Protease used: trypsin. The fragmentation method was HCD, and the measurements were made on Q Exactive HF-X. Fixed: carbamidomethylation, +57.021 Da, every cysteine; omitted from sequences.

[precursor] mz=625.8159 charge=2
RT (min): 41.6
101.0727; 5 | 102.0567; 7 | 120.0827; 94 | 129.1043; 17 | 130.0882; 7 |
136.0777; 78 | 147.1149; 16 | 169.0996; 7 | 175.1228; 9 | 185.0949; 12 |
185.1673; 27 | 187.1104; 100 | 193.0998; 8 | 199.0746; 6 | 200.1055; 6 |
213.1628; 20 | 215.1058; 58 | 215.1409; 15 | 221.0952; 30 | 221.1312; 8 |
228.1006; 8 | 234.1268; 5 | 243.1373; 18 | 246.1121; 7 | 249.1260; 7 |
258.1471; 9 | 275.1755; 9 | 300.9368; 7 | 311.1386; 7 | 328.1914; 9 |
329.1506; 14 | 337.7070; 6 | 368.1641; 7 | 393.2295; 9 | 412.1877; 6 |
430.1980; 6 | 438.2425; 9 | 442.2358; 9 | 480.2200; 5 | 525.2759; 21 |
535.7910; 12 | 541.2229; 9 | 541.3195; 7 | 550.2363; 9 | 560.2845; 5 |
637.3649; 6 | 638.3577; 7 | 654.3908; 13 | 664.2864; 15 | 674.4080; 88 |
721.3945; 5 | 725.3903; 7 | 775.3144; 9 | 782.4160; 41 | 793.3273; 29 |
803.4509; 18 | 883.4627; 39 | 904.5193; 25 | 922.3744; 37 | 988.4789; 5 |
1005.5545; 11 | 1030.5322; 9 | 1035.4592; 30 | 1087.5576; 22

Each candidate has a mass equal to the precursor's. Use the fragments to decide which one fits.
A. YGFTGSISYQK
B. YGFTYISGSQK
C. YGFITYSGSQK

YGFTGSISYQK, listed as A. The b and y ions that match come to 13 for A, 9 for B and 8 for C.

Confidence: very strong
Peaks accounted for: Imm-Q at 101.0727 | Imm-F at 120.0827 | y1-H2O at 129.1043 | y1-NH3 at 130.0882 | Imm-Y at 136.0777 | y1 at 147.1149 | a2 at 193.0998 | b2 at 221.0952 | int TGS-H2O at 228.1006 | int TGS at 246.1121 | y2-NH3 at 258.1471 | y2 at 275.1755 | b3 at 368.1641 | y3 at 438.2425 | y8 2+ at 442.2358 | y4 at 525.2759 | y5 at 638.3577 | y6 at 725.3903 | y7 at 782.4160 | y8 at 883.4627 | y9 at 1030.5322 | y10 at 1087.5576